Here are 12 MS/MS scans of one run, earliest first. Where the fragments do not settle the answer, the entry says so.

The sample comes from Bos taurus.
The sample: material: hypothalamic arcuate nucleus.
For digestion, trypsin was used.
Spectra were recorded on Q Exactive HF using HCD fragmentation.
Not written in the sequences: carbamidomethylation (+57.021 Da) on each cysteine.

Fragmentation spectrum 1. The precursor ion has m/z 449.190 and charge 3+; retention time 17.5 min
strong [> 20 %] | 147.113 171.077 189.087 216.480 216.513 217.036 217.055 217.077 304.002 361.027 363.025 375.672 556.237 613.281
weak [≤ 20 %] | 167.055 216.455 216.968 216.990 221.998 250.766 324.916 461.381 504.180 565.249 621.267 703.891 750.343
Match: SEESYHYSSEK [probable]
Chemical formula: C57H80N14O24
Bonds covered: 4 of 10
What each peak is: a2 (189.087), y9-H2O²⁺ (556.237), y1 (147.113), y5 (613.281), y6²⁺ (375.672), y9²⁺ (565.249), y6 (750.343)

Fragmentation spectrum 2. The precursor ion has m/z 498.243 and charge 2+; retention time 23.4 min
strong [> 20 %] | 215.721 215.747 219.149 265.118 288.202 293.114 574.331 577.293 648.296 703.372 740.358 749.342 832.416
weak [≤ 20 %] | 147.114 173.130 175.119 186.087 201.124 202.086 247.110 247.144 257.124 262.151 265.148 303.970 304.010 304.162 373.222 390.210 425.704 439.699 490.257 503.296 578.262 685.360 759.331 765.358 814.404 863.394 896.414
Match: YEEALQSR [confident]
Chemical formula: C42H66N12O16
Bonds covered: 7 of 7
What each peak is: y6 (703.372), a2 (265.118), y5 (574.331), y7 (832.416), b2 (293.114), y4 (503.296), y3 (390.210), y1 (175.119), y2 (262.151), y6-H2O (685.360), y7-H2O (814.404)

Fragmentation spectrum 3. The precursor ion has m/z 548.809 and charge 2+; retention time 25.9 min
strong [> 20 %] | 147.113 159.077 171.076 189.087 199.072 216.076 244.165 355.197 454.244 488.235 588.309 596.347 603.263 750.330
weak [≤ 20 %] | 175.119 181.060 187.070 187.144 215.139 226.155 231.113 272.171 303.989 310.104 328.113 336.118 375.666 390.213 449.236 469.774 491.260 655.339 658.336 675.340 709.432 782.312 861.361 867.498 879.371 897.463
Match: TGASALHVAAAK [probable]
Chemical formula: C47H81N15O15
Bonds covered: 5 of 11
What each peak is: b2 (159.077), y1 (147.113), y6 (596.347), y9 (867.498), y7 (709.432), y10²⁺ (469.774)

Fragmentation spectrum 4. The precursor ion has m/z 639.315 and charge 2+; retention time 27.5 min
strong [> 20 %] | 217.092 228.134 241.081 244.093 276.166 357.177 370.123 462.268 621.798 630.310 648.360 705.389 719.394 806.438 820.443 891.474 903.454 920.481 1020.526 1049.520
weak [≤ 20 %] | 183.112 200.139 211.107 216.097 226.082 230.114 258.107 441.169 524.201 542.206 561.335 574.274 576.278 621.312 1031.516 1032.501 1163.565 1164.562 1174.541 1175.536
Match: QEEATATDLTAK [probable]
Chemical formula: C52H88N14O23
Bonds covered: 5 of 11
What each peak is: precursor-H2O²⁺ (630.310), y6 (648.360), y7 (719.394), y8 (820.443), y9 (891.474), y10 (1020.526), b3-NH3 (370.123), b2-NH3 (241.081), b4-NH3 (441.169), b2 (258.107), a2 (230.114), y2-H2O (200.139), b5-NH3 (542.206)
Likely also present: INENTGSVSVTR, 2+, precursor 638.83. Ions: b2 (228.134), y2 (276.166), b3 (357.177), y4 (462.268), y5 (561.335), y7 (705.389), y8 (806.438), y9 (920.481), y10 (1049.520), y11 (1163.565)

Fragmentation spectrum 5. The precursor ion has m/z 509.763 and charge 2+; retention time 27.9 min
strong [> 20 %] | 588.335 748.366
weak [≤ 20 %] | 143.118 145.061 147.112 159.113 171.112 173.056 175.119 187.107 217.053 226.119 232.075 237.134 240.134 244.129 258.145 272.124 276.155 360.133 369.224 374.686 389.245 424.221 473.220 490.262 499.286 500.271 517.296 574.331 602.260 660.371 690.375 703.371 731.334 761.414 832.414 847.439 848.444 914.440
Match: SVEESLQAR [probable]
Chemical formula: C41H71N13O17
Bonds covered: 4 of 8
What each peak is: a2 (159.113), y7 (832.414), b2 (187.107), y5 (574.331), y6 (703.371), y1 (175.119)
Likely also present: GLSATVTGGQK, 2+, precursor 509.78. Ions: y1 (147.112), b2 (171.112), b3 (258.145), y5 (490.262), y7 (690.375), y8 (761.414), y9 (848.444)

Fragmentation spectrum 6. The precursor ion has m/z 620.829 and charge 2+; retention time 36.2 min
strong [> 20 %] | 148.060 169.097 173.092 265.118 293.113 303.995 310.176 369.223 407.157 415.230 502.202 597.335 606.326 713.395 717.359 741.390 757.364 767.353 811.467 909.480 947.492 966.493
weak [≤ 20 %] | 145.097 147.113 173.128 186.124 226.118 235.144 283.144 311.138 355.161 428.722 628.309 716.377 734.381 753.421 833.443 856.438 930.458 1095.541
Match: LDNSPVLSPGNK [probable]
Chemical formula: C53H89N15O19
Bonds covered: 3 of 11
What each peak is: y8 (811.467), y4 (415.230), y6-H2O (597.335), y1 (147.113)
Likely also present: YENVQPAGSFK, 2+, precursor 620.31. Ions: b2 (293.113), b3 (407.157), y6 (606.326), y7 (734.381), y9 (947.492)

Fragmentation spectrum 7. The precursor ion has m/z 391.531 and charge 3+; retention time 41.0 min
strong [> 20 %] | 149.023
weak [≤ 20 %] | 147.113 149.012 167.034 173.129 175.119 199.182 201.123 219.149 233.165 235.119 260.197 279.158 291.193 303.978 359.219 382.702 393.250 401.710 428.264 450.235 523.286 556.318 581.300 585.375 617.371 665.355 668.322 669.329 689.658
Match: LCPHEEFLK [probable]
Chemical formula: C53H81N13O15S
Bonds covered: 5 of 8
What each peak is: y1 (147.113), y6²⁺ (401.710), y7²⁺ (450.235), y5 (665.355), y2 (260.197)

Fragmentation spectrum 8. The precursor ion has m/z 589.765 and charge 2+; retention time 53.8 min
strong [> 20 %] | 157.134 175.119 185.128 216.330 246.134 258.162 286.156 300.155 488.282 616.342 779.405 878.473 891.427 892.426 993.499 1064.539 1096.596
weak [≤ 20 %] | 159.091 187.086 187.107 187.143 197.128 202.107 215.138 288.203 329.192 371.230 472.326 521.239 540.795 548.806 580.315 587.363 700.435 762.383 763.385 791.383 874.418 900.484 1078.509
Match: SNGEFWEPGR [probable]
Chemical formula: C52H71N15O17
Bonds covered: 3 of 9
What each peak is: y1 (175.119), imm. W (159.091), y3 (329.192), y6 (791.383)
Likely also present: LADVYQAELR, 2+, precursor 589.31. Ions: b2 (185.128), y2 (288.203), b3 (300.155), y4 (488.282), y5 (616.342), y6 (779.405), y7 (878.473), y8 (993.499), y9 (1064.539)

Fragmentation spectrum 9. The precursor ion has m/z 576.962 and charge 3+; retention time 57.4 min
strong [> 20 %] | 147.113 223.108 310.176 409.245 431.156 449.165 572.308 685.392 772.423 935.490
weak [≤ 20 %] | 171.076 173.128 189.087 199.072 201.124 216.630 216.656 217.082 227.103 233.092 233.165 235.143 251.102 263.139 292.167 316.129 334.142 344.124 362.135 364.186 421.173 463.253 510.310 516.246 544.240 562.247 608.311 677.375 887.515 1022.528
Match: EGAAWTPEPLPQAPHK [possible]
What each peak is: y1 (147.113), y6 (677.375), y8 (887.515)
Likely also present: ESYSIYVYK, 2+, precursor 576.28. Ions: b2 (217.082), y2 (310.176), y3 (409.245), y4 (572.308), y5 (685.392), y6 (772.423), y7 (935.490)

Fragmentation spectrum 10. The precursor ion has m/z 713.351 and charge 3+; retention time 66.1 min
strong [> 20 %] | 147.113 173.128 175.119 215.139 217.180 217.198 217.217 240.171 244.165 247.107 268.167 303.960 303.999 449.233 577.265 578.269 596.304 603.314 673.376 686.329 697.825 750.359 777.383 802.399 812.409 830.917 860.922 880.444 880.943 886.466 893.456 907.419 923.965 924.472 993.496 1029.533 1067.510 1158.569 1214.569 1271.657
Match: GAYSVGPLHSDLEYTVSSQK [probable]
Chemical formula: C94H144N24O33
Bonds covered: 7 of 19
What each peak is: y15²⁺ (830.917), y17²⁺ M+1 (924.472), y17²⁺ (923.965), y16²⁺ M+1 (880.943), y14²⁺ (802.399), y7 (812.409), int. GPL (268.167), y4 (449.233), y16²⁺ (880.444), y1 (147.113)

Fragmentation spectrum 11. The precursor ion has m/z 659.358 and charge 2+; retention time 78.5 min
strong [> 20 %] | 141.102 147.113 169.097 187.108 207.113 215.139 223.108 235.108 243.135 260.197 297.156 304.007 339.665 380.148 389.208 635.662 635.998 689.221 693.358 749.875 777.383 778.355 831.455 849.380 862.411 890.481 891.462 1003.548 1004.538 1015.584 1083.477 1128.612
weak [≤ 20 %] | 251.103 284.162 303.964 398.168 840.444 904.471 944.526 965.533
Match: VSQLLCLEDIK [confident]
Chemical formula: C57H100N14O19S
Bonds covered: 5 of 10
What each peak is: y1 (147.113), y8 (1003.548), y6 (777.383), b2 (187.108), y2 (260.197), b2-H2O (169.097), b3-H2O (297.156)

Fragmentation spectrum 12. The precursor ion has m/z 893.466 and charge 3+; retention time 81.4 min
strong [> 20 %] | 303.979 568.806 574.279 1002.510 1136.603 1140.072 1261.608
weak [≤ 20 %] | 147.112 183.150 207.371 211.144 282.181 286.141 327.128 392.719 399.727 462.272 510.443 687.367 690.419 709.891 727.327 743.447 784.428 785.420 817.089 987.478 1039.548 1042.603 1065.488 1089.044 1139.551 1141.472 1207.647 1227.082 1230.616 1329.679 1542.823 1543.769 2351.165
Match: EPPPSYEPPAPVPIAPPSAPPLQSSR [probable]
Chemical formula: C123H188N30O37
Bonds covered: 6 of 25
What each peak is: y11²⁺ (568.806), y11 (1136.603), b12 (1261.608), int. PIA (282.181), int. PI-CO (183.150), y10 (1039.548), b10 (1065.488), int. PPAPV (462.272), y7 (784.428), int. PI (211.144), y7²⁺ (392.719), y12 (1207.647)